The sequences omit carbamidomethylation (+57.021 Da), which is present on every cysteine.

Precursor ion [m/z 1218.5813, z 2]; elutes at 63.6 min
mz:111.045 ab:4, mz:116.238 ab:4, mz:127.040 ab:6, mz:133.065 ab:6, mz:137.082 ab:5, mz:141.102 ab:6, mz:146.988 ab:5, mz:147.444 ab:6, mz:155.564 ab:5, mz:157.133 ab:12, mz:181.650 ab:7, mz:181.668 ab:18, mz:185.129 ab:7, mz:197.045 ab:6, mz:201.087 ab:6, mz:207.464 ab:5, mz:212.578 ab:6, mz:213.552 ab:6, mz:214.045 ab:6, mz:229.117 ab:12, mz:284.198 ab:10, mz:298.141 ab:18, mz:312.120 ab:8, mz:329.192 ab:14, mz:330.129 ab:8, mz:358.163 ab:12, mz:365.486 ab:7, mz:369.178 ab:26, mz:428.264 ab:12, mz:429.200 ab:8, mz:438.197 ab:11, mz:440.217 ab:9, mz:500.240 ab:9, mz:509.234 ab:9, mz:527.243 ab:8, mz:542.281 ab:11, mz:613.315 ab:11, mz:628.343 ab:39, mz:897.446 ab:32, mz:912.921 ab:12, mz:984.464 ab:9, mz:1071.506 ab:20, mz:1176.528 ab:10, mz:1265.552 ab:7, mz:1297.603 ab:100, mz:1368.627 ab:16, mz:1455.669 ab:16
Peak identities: 329.192 = y3 +GPR | 428.264 = y4 +V | 628.343 = y6 +AE | 897.446 = y9 +PGD | 984.464 = y10 +S | 1071.506 = y11 +S | 1297.603 = y13 +PE | 1368.627 = y14 +A | 1455.669 = y15 +S | 185.129 = b2 +AI | 284.198 = b3 +V | 542.281 = b5 +EE | 613.315 = b6 +A | 157.133 = a2 | 201.087 = internal EA | 229.117 = internal VE | 298.141 = internal EAP | 312.120 = internal EEA-H2O | 330.129 = internal EEA | 358.163 = internal VEE | 369.178 = internal EAPA | 429.200 = internal VEEA | 527.243 = internal PAEASA
Candidate: AIVEEAPAEASAPESSPGDAEVGPR
Match confidence: very strong
Theoretical neutral mass: 2435.1452 Da | Error: +1.2 ppm | Share of listed intensity explained: 70% | Backbone bonds with an ion: 13 of 24 | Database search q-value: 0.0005 | Protein match: Probable multifunctional mycocerosic acid synthase membrane-associated Mas (mas, I6Y231) | Observed mass: 2435.148 Da | Order taken from the database: A1-I2, P7-A10, P13-E14, P17-D19, A20-E21, G23-R25

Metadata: Species sampled: Mycobacterium tuberculosis H37Rv. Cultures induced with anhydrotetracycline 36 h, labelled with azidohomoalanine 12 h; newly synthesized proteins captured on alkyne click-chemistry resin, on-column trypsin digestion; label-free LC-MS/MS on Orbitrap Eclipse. Protein digestion was performed with trypsin. Source instrument: Orbitrap Eclipse.